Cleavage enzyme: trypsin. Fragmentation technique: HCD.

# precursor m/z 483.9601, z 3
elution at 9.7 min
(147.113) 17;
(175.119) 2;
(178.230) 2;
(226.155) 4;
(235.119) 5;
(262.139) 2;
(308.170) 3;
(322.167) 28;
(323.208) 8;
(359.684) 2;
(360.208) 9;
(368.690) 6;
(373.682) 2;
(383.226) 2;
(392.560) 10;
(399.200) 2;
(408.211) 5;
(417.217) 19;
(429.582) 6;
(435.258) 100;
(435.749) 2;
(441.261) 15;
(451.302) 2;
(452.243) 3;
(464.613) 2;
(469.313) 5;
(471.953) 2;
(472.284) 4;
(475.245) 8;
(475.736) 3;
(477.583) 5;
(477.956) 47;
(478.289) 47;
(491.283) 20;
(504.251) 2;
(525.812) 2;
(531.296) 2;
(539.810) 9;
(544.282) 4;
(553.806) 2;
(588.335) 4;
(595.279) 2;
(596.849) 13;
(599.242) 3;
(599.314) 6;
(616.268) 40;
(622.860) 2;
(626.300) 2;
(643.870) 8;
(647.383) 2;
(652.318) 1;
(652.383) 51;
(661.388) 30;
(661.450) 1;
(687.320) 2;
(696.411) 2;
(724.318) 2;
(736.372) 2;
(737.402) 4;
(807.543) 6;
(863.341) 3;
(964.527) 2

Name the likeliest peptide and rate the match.
RESGGRPIKPPKK
Conf.: 99%

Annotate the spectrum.
147.113 (y1) | 226.155 (internal KP) | 322.167 (b6 2+) | 323.208 (internal KPP) | 451.302 (y4-H2O) | 469.313 (y4) | 477.956 (precursor-H2O 3+) | 478.289 (precursor-NH3 3+) | 491.283 (b9 2+) | 531.296 (b10-NH3 2+) | 539.810 (b10 2+) | 588.335 (b11 2+) | 626.300 (b6-NH3) | 643.870 (b12-NH3 2+) | 647.383 (y12 2+) | 652.383 (b12 2+) | 807.543 (y7) | 964.527 (b9-NH3)
Another precursor seems to contribute: RESQDPHSIHDK [z=3] - 262.139 (y2) | 399.200 (y3) | 599.314 (y5) | 616.268 (b5) | 736.372 (y6)